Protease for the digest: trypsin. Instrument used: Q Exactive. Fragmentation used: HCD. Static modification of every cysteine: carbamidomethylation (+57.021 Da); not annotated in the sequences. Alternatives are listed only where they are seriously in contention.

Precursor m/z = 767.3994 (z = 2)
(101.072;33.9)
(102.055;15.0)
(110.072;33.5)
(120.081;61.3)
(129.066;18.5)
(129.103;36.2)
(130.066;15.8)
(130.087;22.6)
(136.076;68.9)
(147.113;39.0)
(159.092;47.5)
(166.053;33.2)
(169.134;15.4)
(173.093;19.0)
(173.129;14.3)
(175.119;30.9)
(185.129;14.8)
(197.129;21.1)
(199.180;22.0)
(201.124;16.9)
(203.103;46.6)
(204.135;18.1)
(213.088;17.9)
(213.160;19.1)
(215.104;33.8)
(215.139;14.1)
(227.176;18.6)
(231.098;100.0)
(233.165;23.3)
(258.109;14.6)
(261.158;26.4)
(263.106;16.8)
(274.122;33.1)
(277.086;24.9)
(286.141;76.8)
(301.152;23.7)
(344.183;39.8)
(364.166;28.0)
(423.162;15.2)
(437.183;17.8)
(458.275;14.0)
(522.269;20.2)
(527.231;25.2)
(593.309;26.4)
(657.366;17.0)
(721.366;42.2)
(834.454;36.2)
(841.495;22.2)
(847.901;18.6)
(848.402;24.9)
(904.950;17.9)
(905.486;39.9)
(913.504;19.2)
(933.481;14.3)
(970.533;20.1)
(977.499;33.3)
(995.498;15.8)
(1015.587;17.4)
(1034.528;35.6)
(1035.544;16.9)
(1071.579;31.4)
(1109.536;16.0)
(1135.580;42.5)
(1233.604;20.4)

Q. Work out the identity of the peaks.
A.
175.119 y1 +R
522.269 y4 +TVM[+15.9949]
593.309 y5 +A
721.366 y6 +Q
834.454 y7 +L
905.486 y8 +A
1034.528 y9 +E
1135.580 y10 +T
215.104 b2 +VD
286.141 b3 +A
458.275 y4-CH4SO
657.366 y6-CH4SO
841.495 y8-CH4SO
970.533 y9-CH4SO
1071.579 y10-CH4SO
995.498 b10-NH3
301.152 internal QAT
344.183 internal LTE
101.072 imm. Q
102.055 imm. E

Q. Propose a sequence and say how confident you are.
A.
* VDALTEALQATVM[+15.9949]R: confident, 99%

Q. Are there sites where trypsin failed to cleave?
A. Count: 0.

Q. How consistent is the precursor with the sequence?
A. The calculated value is m/z 767.4007, and the resulting error is -1.7 ppm.

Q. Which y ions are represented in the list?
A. y1, y4, y5, y6, y7, y8, y9 and y10.

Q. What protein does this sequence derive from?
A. Ubiquitin associated and SH3 domain containing B (UBASH3B, A0A8V1ABG4, Gallus gallus), residues 161 to 174.